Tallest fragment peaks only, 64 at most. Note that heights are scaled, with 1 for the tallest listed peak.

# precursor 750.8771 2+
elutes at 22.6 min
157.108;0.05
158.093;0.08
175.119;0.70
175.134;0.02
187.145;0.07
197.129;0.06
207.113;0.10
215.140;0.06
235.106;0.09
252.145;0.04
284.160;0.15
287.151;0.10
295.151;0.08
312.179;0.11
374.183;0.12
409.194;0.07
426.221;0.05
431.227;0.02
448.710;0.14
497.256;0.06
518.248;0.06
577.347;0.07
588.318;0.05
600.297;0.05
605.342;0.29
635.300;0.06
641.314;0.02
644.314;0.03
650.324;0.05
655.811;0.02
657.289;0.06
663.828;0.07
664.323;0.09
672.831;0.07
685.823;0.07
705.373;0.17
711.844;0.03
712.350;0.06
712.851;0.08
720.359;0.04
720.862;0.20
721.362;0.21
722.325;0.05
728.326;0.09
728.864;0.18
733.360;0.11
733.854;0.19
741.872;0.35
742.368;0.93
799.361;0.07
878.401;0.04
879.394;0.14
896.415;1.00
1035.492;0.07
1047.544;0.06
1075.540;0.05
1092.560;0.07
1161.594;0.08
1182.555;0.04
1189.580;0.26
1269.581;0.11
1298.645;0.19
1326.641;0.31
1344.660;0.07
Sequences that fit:
#1 LTSFRPAAC[Carbamidomethyl]ANHR (prob. 0.99)
Modifications: carbamidomethylation on C9
Chemical formula: C63H101N23O18S
Theoretical neutral mass: 1499.7416 Da
Share of listed intensity explained: 75%
Precursor neutral mass: 1499.740 Da
Order taken from the database: L1-T2, F4-R5
Fragment annotation: 896.415 = y8+, 742.368 = p-NH3++, 175.119 = y1+, 741.872 = p-H2O++, 1326.641 = b12+, 605.342 = b5+, 1189.580 = b11+, 1298.645 = a12+, 284.160 = b3-H2O+, 448.710 = y8++, 879.394 = y8-NH3+, 312.179 = y2+, 1269.581 = y11-NH3+, 207.113 = SF-CO internal, 235.106 = SF internal, 728.326 = y6+, 158.093 = y1-NH3+, 295.151 = y2-NH3+, 1035.492 = y9-NH3+, 409.194 = y3-NH3+, 187.145 = a2+, 685.823 = y12-NH3++, 663.828 = b12++, 799.361 = y7+, 577.347 = a5+, 215.140 = b2+, 197.129 = b2-H2O+, 497.256 = y4+, 657.289 = y5+, 518.248 = y9-NH3++, 635.300 = y11-NH3++, 1047.544 = a10+, 588.318 = b5-NH3+, 1075.540 = b10+, 600.297 = y10++, 426.221 = y3+, 157.108 = y1-H2O+, 1182.555 = y10-NH3+, 431.227 = b4-H2O+

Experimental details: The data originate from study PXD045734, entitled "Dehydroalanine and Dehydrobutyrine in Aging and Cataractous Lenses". This one is from Homo sapiens. For digestion, trypsin was used. MS/MS on Q Exactive, fragmentation by HCD.